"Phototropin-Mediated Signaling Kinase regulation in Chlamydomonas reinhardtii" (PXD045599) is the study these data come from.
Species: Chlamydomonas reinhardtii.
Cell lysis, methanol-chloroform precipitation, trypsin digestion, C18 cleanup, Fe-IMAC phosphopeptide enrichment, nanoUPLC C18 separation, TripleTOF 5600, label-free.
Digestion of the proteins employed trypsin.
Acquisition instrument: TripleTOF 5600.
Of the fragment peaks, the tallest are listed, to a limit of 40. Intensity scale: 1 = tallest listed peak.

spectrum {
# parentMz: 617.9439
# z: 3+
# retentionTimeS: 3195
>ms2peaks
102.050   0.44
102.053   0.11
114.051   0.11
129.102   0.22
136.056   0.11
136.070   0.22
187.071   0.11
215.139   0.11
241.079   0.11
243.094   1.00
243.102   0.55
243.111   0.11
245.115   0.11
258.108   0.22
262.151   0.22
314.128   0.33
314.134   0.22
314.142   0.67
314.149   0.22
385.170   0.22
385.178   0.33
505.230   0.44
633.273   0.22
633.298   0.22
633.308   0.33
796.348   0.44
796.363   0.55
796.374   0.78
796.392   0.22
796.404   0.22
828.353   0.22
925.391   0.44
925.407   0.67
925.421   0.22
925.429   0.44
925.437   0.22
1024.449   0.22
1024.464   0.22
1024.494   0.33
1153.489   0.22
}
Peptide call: [Acetyl]-AEAAGEQEVEYQNESR
Confidence: 99%
Modified residues: acetylation on the N-terminus; Elemental formula: C75H114N22O33; Mass error: +9.7 ppm; Backbone bonds with an ion: 10 of 15; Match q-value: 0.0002; Organism: Chlamydomonas reinhardtii
Peak annotations:
102.053	imm. E
243.094	b2
258.108	AGE internal
262.151	y2
314.134	b3
385.170	b4
505.230	y4
633.298	y5
796.348	y14-H2O++
796.363	y6
828.353	b8
925.407	y7
1024.464	y8
1153.489	y9